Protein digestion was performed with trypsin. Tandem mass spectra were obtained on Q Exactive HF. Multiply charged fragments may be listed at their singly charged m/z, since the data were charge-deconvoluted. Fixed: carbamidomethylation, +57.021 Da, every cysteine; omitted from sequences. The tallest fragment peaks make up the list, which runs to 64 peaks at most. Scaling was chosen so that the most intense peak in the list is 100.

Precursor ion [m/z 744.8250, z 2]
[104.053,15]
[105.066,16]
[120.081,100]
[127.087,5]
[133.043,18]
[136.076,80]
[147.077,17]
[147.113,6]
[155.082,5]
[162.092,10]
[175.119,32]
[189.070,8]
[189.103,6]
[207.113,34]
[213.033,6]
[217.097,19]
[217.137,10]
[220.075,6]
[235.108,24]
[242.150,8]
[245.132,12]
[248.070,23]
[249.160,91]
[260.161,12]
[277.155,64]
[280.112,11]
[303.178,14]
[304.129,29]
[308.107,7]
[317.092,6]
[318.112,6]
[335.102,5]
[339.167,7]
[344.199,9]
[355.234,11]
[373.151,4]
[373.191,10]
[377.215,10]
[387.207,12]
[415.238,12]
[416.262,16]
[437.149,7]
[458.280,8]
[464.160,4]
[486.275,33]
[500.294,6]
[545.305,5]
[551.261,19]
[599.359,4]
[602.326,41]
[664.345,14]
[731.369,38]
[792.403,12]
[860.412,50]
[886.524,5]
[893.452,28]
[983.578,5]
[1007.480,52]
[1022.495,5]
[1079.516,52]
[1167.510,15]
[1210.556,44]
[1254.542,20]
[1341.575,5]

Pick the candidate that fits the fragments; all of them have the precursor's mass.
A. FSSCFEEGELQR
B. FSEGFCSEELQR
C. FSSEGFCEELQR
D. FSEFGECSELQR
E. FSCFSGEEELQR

(A)
Matched b and y ions stand at 12 for A, 7 for B, 8 for C, 7 for D and 8 for E.

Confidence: very strong, 99%
Peak labels: 120.08 (F immonium), 133.04 (C(cam) immonium), 175.12 (y1), 207.11 (a2), 217.10 (b2-H2O), 235.11 (b2), 303.18 (y2), 304.13 (b3-H2O), 317.09 (internal-SSC-H2O), 335.10 (internal-SSC), 416.26 (y3), 437.15 (internal-CFE), 464.16 (b4-H2O), 545.31 (y4), 602.33 (y5), 731.37 (y6), 860.41 (y7), 1007.48 (y8), 1167.51 (y9), 1254.54 (y10), 1341.58 (y11)